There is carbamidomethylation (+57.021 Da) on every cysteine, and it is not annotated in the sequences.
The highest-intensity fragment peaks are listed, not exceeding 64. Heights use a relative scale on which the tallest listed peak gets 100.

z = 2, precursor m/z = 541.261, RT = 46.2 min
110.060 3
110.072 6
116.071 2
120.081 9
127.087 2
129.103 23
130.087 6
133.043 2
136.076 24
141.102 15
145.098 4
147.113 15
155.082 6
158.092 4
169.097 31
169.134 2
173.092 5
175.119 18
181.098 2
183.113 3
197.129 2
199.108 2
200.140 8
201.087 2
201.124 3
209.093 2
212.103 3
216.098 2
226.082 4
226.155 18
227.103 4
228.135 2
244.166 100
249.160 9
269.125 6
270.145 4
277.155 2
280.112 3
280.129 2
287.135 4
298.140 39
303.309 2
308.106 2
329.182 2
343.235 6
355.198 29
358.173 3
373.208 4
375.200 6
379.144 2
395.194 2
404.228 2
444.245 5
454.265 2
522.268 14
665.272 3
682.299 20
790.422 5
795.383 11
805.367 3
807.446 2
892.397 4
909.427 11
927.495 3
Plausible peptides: {"ATNLCFAER": 0.99}
Mods: only the fixed ones
Formula: C45H72N14O15S
Theoretical neutral mass: 1080.5022 Da
Explained intensity: 25%
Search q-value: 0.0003
Source protein: Symplekin (Sympk, Q80X82)
Protein positions: 965-973
Species: Mus musculus
Neutral mass: 1080.507 Da
Peak labels: immonium F at 120.081, immonium C(cam) at 133.043, a2+ at 145.098, b2-H2O+ at 155.082, y1-NH3+ at 158.092, b2+ at 173.092, y1+ at 175.119, b3-H2O+ at 269.125, b3+ at 287.135, int. TNL at 329.182, y3-NH3+ at 358.173, y3+ at 375.200, int. CFA at 379.144, y4+ at 522.268, y5-NH3+ at 665.272, y5+ at 682.299, y6+ at 795.383, y7-NH3+ at 892.397, y7+ at 909.427

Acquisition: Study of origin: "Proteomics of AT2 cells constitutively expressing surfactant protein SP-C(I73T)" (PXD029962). Sample source (organism): Mus musculus. Conditions of this sample: strain: C57BL/6J; material: isolated lung alveolar type 2 cells; genotype: Sftpc I73T knock-in (I73T/CreERT). Digestion was done with trypsin. How were the spectra acquired? On Q Exactive HF, using HCD.